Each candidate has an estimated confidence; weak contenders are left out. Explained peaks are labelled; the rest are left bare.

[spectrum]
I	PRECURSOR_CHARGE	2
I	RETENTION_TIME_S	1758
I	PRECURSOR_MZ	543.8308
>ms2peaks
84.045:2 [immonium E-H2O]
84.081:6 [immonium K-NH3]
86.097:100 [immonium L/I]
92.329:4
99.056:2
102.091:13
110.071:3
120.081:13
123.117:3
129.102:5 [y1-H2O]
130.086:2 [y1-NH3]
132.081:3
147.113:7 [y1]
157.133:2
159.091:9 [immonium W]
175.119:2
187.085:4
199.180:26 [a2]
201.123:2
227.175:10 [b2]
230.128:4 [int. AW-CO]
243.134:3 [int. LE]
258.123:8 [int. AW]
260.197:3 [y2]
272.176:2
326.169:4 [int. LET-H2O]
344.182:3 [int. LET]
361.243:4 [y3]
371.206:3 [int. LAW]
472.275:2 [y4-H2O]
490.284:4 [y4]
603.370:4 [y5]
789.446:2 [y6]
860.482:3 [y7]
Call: LLAWLETLK
Reliability: secure
Not ruled out: none close
Mods: none
Theoretical neutral mass: 1085.6485 Da
Mass error: -1.3 ppm
Intensity explained: 80%
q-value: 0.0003
Precursor neutral mass: 1085.647 Da

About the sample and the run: Cleaved with trypsin. The technique used to fragment the peptides was HCD.